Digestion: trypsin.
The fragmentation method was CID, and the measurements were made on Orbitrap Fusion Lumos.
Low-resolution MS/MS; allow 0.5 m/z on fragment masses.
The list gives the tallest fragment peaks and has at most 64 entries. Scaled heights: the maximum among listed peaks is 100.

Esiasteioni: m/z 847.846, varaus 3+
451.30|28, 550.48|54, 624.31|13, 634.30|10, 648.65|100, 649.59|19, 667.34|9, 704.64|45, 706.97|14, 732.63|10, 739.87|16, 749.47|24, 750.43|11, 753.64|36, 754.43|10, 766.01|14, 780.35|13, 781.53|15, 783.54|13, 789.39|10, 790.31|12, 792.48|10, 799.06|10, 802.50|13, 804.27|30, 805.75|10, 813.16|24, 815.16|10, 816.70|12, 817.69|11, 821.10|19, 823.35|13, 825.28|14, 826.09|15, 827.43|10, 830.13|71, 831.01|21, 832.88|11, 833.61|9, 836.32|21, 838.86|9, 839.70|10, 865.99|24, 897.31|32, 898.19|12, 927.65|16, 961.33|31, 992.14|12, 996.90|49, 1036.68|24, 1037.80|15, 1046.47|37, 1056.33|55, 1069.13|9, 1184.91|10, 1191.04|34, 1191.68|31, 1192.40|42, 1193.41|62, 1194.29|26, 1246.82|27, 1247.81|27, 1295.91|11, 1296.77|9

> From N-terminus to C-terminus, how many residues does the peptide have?
Its length is 15 residues.

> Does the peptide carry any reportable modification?
Yes, it has a TMTpro tag on the N-terminus, a TMTpro tag on K4 and a TMTpro tag on K15.

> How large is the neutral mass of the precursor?
The m/z less the proton mass (1.00728), all multiplied by 3, is 2540.516 Da.

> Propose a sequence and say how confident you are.
(+304.21)-TFNK(+304.21)PVPITADQAVK(+304.21)
Certainty: confident

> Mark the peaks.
{"y1": 451.30, "y2": 550.48, "b6++": 648.65, "y4": 749.47, "y4 isotope": 750.43, "b8++": 753.64, "b9++": 804.27, "b10++": 839.70, "b11++": 897.31, "b12++": 961.33, "b13++": 996.90, "y7": 1036.68, "y7 isotope": 1037.80, "b14++": 1046.47, "y9": 1246.82, "b6": 1295.91, "b6 isotope": 1296.77}